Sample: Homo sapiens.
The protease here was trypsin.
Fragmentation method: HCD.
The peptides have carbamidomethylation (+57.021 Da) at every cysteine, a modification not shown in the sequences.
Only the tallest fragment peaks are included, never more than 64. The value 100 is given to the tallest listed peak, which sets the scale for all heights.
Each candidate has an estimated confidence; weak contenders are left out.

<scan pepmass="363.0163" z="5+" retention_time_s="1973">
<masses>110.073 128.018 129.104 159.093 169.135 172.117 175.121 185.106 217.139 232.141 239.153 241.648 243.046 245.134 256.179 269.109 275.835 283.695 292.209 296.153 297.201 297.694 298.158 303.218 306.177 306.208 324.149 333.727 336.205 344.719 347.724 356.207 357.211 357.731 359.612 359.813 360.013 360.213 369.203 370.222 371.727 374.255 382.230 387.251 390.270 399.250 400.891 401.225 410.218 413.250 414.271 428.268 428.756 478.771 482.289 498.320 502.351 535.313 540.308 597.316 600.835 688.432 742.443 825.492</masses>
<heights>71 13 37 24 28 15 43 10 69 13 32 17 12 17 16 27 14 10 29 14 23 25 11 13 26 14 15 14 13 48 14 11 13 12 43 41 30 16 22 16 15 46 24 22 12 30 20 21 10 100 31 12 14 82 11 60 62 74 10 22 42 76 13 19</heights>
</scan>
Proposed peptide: VRNKLMIMHWKAKR
Chance of being right: 0.99
Lower-ranked matches: nothing close
Elemental formula: C81H139N27O16S2 | Calculated monoisotopic mass: 1810.0335 Da | Mass error: +6.4 ppm | Bond coverage: 12 of 13 | Protein: Transcription elongation factor A protein-like 1 (TCEAL1, Q15170) | Location: 140-153 | Organism: Homo sapiens | Stretches of unproven order: V1-R2
Ion assignments: 413.250: y6 2+ | 478.771: y7 2+ | 688.432: y5 | 535.313: y8 2+ | 110.073: imm. H | 217.139: internal-LM-CO | 502.351: y4 | 498.320: b4 | 344.719: y5 2+ | 374.255: y3 | 359.612: precursor-NH3 5+ | 175.121: y1 | 600.835: y9 2+ | 359.813: precursor-NH3 5+ iso1 | 239.153: b2-NH3 | 399.250: internal-RNK | 360.013: precursor-NH3 5+ iso2 | 269.109: internal-MH | 297.694: b5-NH3 2+ | 159.093: imm. W | 297.201: b5-H2O 2+ | 401.225: y9 3+ iso1 | 400.891: y9 3+ | 825.492: y6 | 245.134: internal-LM | 256.179: b2 | 370.222: b3 | 360.213: precursor-NH3 5+ iso3 | 371.727: b6 2+ | 324.149: internal-HW | 306.208: b5 2+ | 275.835: y6 3+ | 296.153: internal-HW-CO | 303.218: y2 | 357.211: y8 3+ | 336.205: y5-NH3 2+ | 742.443: b6 | 428.268: b7 2+